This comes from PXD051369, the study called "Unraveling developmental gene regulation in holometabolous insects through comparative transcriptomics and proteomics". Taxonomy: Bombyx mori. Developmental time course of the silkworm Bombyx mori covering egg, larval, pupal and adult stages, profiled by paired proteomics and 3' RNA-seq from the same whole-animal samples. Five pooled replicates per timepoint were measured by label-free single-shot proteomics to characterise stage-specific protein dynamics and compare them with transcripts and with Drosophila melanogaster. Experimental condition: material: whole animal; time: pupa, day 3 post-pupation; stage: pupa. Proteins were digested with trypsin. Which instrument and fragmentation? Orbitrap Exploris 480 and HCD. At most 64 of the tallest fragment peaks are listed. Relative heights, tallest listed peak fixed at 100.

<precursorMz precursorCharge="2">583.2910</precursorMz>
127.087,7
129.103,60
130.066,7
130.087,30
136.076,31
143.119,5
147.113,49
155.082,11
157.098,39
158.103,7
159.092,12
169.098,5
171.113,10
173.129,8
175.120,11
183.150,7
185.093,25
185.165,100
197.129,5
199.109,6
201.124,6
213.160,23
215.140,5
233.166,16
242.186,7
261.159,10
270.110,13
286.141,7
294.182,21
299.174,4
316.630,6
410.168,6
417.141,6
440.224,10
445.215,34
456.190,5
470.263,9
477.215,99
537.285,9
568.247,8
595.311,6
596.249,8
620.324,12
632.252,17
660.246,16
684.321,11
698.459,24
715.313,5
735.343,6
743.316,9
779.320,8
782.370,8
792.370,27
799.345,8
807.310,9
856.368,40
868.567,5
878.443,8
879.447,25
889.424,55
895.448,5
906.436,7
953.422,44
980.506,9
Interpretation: IVPGDM(+15.99)GWFK
How sure: 99%
Molecular formula: C55H80N12O14S
Matched intensity: 62%
Bond coverage: 7 of 9
Neutral mass: 1164.567 Da
Matched peaks: 127.09 -> internal-PG-CO, 129.10 -> y1-H2O+, 130.09 -> y1-NH3+, 147.11 -> y1+, 155.08 -> internal-PG, 159.09 -> Imm-W, 185.17 -> a2+, 197.13 -> internal-VP, 213.16 -> b2+, 270.11 -> internal-PGD, 294.18 -> y2+, 445.22 -> y8-CH4SO++, 477.22 -> y8++, 537.29 -> y4+, 620.32 -> y5-CH4SO+, 660.25 -> internal-PGDM(+15.99)GW, 684.32 -> y5+, 792.37 -> y7-CH4SO+, 799.35 -> y6+, 856.37 -> y7+, 889.42 -> y8-CH4SO+, 953.42 -> y8+